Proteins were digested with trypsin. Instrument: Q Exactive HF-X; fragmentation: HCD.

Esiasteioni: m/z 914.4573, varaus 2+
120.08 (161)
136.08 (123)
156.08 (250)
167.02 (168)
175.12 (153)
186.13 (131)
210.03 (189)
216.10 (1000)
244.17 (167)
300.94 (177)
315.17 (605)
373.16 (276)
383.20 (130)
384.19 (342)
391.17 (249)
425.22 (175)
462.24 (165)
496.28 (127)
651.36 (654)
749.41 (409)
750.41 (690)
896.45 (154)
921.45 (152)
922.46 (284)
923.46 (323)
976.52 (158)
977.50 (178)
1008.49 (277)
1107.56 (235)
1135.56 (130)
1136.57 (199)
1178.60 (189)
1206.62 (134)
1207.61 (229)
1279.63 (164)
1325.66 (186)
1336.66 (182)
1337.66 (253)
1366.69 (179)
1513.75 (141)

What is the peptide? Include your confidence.
* SQVFSTAVDNQPAVDIH [99%]

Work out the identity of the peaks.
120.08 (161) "immonium F"
136.08 (123) "?"
156.08 (250) "y1"
167.02 (168) "?"
175.12 (153) "?"
186.13 (131) "?"
210.03 (189) "?"
216.10 (1000) "b2"
244.17 (167) "?"
300.94 (177) "?"
315.17 (605) "b3"
373.16 (276) "?"
383.20 (130) "int. PAVD"
384.19 (342) "y3"
391.17 (249) "?"
425.22 (175) "?"
462.24 (165) "b4"
496.28 (127) "int. PAVDI"
651.36 (654) "y6"
749.41 (409) "?"
750.41 (690) "?"
896.45 (154) "?"
921.45 (152) "?"
922.46 (284) "?"
923.46 (323) "?"
976.52 (158) "?"
977.50 (178) "?"
1008.49 (277) "y9"
1107.56 (235) "y10"
1135.56 (130) "?"
1136.57 (199) "?"
1178.60 (189) "y11"
1206.62 (134) "?"
1207.61 (229) "?"
1279.63 (164) "?"
1325.66 (186) "?"
1336.66 (182) "?"
1337.66 (253) "?"
1366.69 (179) "y13"
1513.75 (141) "y14"